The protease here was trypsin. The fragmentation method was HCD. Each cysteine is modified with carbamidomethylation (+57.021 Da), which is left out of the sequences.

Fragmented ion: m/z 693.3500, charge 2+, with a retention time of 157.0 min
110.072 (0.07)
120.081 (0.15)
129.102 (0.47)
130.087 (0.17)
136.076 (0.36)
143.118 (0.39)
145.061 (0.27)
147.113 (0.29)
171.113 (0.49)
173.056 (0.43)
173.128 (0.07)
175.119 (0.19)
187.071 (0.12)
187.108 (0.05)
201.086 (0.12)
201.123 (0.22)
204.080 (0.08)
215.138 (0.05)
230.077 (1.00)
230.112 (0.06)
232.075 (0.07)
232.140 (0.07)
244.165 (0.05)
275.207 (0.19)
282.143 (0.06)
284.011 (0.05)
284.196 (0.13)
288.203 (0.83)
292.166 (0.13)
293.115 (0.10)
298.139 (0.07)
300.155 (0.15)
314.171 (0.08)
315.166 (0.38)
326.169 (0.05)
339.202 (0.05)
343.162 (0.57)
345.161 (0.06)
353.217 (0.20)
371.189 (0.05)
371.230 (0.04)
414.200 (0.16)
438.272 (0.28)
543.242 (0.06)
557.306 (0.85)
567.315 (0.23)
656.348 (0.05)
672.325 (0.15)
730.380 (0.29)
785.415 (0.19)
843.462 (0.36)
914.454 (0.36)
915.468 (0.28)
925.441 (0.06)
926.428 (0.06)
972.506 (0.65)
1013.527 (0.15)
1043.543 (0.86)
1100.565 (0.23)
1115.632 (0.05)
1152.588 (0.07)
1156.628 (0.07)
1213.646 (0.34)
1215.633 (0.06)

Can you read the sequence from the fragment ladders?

For precursor m/z 693.3500 and charge 2+: neutral mass 1384.685 Da.

y ladder as read from the C-terminus, with water plus a proton (19.018) as the base:
y1 147.113: +128.095 = K
y2 275.207: +128.094 = K
y3 438.272: +163.065 = Y
y4 567.315: +129.043 = E
y5 730.380: +163.065 = Y
y6 843.462: +113.082 = L/I
y7 972.506: +129.044 = E
y8 1043.543: +71.037 = A
y9 1156.628: +113.085 = L/I
y10 1213.646: +57.018 = G
The last y ion falls 172.05 short of MH+, which corresponds to a gap, perhaps D + G

b fragments, read from the N-terminus, starting with one proton (1.007):
b? 173.056: +172.049 = a gap, perhaps D + G
b? 230.077: +57.021 = G
b? 343.162: +113.085 = L/I
b? 414.200: +71.038 = A
b? 543.242: +129.042 = E

The steps fix (172.049 Da)GLAELYEYKK, where a mass stands for residues that they leave open. Each L may be isoleucine.

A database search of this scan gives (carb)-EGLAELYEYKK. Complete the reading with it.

172.049 Da is (carb)-E, whose residues add up to 172.048.
The peptide's calculated mass is 1384.687 Da.

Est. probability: 0.99
Fragment assignments: b2 (230.077) | y8 (1043.543) | y7 (972.506) | b3 (343.162) | y1-H2O (129.102) | b1 (173.056) | a3 (315.166) | imm(Y) (136.076) | y6 (843.462) | y10 (1213.646) | y1 (147.113) | y5 (730.380) | y3 (438.272) | a1 (145.061) | y4 (567.315) | y2 (275.207) | y1-NH3 (130.087) | b4 (414.200) | int(YK) (292.166) | int(AE) (201.086) | int(YE) (293.115) | int(LAE) (314.171) | y9 (1156.628) | b5 (543.242)
Likely co-fragmented peptide: AVLSVELDPVEGR [z=2] - b2 (171.113) | y1 (175.119) | y2 (232.140) | b3 (284.196) | b4 (371.230) | y5 (557.306) | y7 (785.415) | y8 (914.454) | y9 (1013.527) | y10 (1100.565)